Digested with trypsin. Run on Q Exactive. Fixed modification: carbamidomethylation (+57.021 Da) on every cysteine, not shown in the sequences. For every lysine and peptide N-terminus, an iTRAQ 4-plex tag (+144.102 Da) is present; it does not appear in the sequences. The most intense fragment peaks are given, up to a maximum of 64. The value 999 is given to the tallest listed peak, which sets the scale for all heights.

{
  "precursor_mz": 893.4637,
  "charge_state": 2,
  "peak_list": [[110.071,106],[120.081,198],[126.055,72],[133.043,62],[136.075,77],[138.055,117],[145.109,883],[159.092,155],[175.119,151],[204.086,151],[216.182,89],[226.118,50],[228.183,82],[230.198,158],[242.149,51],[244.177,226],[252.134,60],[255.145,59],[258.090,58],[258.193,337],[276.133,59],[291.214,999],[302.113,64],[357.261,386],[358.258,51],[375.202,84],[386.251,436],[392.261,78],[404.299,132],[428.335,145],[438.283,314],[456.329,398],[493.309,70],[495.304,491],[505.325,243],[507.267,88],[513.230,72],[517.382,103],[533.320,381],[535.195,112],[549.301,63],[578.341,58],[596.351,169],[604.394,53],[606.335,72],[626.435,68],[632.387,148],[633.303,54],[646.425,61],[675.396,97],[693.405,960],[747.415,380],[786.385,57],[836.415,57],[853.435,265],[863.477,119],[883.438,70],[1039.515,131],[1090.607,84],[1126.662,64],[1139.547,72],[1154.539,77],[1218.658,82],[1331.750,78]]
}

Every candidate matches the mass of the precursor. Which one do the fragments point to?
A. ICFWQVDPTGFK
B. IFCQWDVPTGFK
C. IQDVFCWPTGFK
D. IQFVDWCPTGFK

D, which is IQFVDWCPTGFK. Matched b and y ion counts: 6 for A, 6 for B, 9 for C and 13 for D.

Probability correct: 0.99
Assigned peaks: 120.081 is immonium F; 133.043 is immonium C(cam); 145.109 is tag ion; 159.092 is immonium W; 230.198 is a1; 258.090 is int(CP); 258.193 is b1; 276.133 is int(QF); 291.214 is y1; 302.113 is int(DW); 358.258 is a2; 375.202 is int(QFV); 386.251 is b2; 438.283 is y2; 495.304 is y3; 505.325 is a3; 533.320 is b3; 578.341 is y4-H2O; 596.351 is y4; 604.394 is a4; 632.387 is b4; 675.396 is y5-H2O; 693.405 is y5; 747.415 is b5; 836.415 is y6-NH3; 853.435 is y6; 1039.515 is y7; 1154.539 is y8